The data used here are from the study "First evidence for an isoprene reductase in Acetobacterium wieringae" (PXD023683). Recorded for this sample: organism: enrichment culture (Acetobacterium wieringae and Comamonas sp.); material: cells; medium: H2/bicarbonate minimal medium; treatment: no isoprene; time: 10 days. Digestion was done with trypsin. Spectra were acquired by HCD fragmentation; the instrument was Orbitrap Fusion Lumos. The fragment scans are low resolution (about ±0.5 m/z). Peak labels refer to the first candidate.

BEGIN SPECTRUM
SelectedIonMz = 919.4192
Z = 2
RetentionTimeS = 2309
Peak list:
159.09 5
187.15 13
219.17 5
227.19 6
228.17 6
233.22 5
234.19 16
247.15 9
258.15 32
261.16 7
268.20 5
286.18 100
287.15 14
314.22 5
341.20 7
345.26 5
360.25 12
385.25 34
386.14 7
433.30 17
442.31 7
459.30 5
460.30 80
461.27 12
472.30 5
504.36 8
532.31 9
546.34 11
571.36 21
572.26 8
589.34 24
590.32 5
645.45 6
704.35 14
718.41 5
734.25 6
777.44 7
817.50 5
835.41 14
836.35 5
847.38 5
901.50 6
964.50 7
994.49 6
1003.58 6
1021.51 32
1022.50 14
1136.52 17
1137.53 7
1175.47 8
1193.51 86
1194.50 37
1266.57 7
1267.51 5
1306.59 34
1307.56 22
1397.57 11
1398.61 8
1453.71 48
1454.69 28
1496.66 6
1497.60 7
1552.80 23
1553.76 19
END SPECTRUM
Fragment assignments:
159.09 → Imm-W
234.19 → y2
258.15 → a2
268.20 → b2-H2O
286.18 → b2
345.26 → y3-H2O
385.25 → b3
386.14 → b3 M+1
442.31 → y4-H2O
460.30 → y4
461.27 → y4 M+1
504.36 → a4
532.31 → b4
571.36 → y5-H2O
589.34 → y5
590.32 → y5 M+1
645.45 → b5
704.35 → y6
718.41 → y13-H2O^2
817.50 → b7
835.41 → y7
836.35 → y7 M+1
964.50 → y8
1003.58 → b9
1021.51 → y9
1022.50 → y9 M+1
1136.52 → y10
1137.53 → y10 M+1
1175.47 → y11-H2O
1193.51 → y11
1194.50 → y11 M+1
1306.59 → y12
1307.56 → y12 M+1
1453.71 → y13
1454.69 → y13 M+1
1552.80 → y14
1553.76 → y14 M+1
Likeliest peptide: VWVFLGDGEMDEPESK - 99%
Mass error: -0.1 ppm
Matched intensity: 79%
Bond coverage: 12 of 15
Order not shown by the fragments: V1-W2, P13-E14, S15-K16